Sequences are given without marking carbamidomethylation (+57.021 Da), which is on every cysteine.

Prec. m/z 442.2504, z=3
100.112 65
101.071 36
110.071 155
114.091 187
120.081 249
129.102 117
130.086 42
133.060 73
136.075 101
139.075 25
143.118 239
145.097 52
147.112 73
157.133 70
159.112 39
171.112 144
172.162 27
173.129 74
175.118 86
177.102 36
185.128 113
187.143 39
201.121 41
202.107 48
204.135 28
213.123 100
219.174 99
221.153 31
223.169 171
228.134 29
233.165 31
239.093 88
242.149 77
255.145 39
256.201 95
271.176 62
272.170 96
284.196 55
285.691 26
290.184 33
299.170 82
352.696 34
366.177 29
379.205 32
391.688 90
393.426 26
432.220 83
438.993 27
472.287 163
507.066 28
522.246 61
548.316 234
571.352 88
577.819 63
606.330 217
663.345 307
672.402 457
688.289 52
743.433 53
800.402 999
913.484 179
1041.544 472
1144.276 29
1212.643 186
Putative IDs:
* LGIGAIHDLYPR [0.99]
Modified residues: none
Molecular formula: C61H97N17O16
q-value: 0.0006
Protein: Glycoside hydrolase family 3 (BKM63_11315, A0A1J7BU29)
Taxon: Flavobacterium johnsoniae
Observed mass: 1323.729 Da
Residues the ladder does not order: G4-A5, L9-Y10
Ion assignments: 110.071 is Imm-H, 136.075 is Imm-Y, 143.118 is a2, 157.133 is AI-28 internal, 171.112 is b2, 175.118 is y1, 185.128 is AI internal, 228.134 is GIG internal, 242.149 is IGA internal, 255.145 is y2-17, 256.201 is a3, 272.170 is y2, 284.196 is b3, 299.170 is GIGA internal, 366.177 is IHD internal, 379.205 is GAIH internal, 548.316 is y4, 577.819 is y10^2, 606.330 is y11^2, 663.345 is y5, 800.402 is y6, 913.484 is y7, 1041.544 is y9

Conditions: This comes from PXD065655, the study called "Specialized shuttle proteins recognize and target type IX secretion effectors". The biological source of the sample is Flavobacterium johnsoniae. Cells cross-linked with DSSO, lysed in DDM, anti-GFP agarose pull-down, short SDS-PAGE stacking, in-gel trypsin digest; nanoLC C18 50 cm, Q Exactive Plus, data-dependent top-10 HCD, label-free quantification. Digestion was done with trypsin. The instrument was Q Exactive Plus. Fragment m/z values are singly charged equivalents where a charge could be assigned, and as recorded otherwise.